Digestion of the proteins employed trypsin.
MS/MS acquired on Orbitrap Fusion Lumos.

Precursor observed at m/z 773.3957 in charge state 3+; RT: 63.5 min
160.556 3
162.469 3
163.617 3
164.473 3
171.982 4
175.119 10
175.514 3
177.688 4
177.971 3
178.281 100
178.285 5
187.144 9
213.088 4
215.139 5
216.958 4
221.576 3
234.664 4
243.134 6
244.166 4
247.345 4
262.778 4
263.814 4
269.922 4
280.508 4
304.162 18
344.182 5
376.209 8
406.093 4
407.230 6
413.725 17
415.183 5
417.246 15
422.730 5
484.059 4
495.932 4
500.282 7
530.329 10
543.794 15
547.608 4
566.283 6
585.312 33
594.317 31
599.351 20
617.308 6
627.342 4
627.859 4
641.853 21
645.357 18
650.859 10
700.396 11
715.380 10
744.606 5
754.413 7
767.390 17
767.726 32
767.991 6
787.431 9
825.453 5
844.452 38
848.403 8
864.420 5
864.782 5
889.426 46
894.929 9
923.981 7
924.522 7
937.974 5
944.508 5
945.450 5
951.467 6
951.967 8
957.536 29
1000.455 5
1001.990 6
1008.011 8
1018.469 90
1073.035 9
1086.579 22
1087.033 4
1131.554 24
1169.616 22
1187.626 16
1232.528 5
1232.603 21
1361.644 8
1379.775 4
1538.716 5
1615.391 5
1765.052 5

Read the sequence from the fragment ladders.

Precursor m/z 773.3957, charge 3+, neutral mass 2317.165 Da.

y series, read from the C-terminus, starting from water plus a proton (19.018):
y1 175.119: +156.101 = R
y2 304.162: +129.043 = E
y3 417.246: +113.084 = L/I
y4 530.329: +113.083 = L/I
y5 645.357: +115.028 = D
y7 889.426: +244.069 = a gap that fits D + E, or M(+15.99) + P (order open)
y8 1018.469: +129.043 = E
y9 1131.554: +113.085 = L/I
y10 1232.603: +101.049 = T
y11 1361.644: +129.041 = E
Whole peptide (MH+) minus the last y ion: 956.53 = a gap that this step does not resolve

From the N-terminus, the b series, with one proton (1.007) as its origin:
b? 500.282: +499.275 = a gap that this step does not resolve
b? 599.351: +99.069 = V
b? 700.396: +101.045 = T
b? 787.431: +87.035 = S
b? 844.452: +57.021 = G
b? 957.536: +113.084 = L/I
b? 1086.579: +129.043 = E
b? 1187.626: +101.047 = T

These singly charged ions give only part of the sequence: <499.275>VTSGLETLE<244.069>DLLER. Read L as L or I.

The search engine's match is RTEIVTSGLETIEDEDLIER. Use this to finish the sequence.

499.275 = RTEI (calculated 499.275)
244.069 = DE (calculated 244.070)
Calculated mass 2317.165 Da; observed 2317.165 Da.

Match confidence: 0.99
Fragment assignments:
- 175.119: y1 +R
- 304.162: y2 +E
- 417.246: y3 +I
- 530.329: y4 +L
- 645.357: y5 +D
- 889.426: y7 +DE
- 1018.469: y8 +E
- 1131.554: y9 +I
- 566.283: y9^2
- 1232.603: y10 +T
- 1361.644: y11 +E
- 500.282: b4
- 599.351: b5 +V
- 700.396: b6 +T
- 787.431: b7 +S
- 844.452: b8 +G
- 422.730: b8^2
- 957.536: b9 +L
- 1086.579: b10 +E
- 543.794: b10^2
- 1187.626: b11 +T
- 594.317: b11^2
- 650.859: b12^2 +I
- 715.380: b13^2 +E
- 894.929: b16^2 +DED
- 951.467: b17^2 +L
- 1008.011: b18^2 +I
- 627.342: y5-18
- 1000.455: y8-18
- 1073.035: y19-17^2
- 413.725: b8-18^2
- 1169.616: b11-18
- 585.312: b11-18^2
- 641.853: b12-18^2
- 767.390: p-18^3
- 767.726: p-17^3
- 187.144: int(TI-28)
- 215.139: int(TI)
- 243.134: int(EI)
- 344.182: int(TEI)
- 951.967: b17^2+i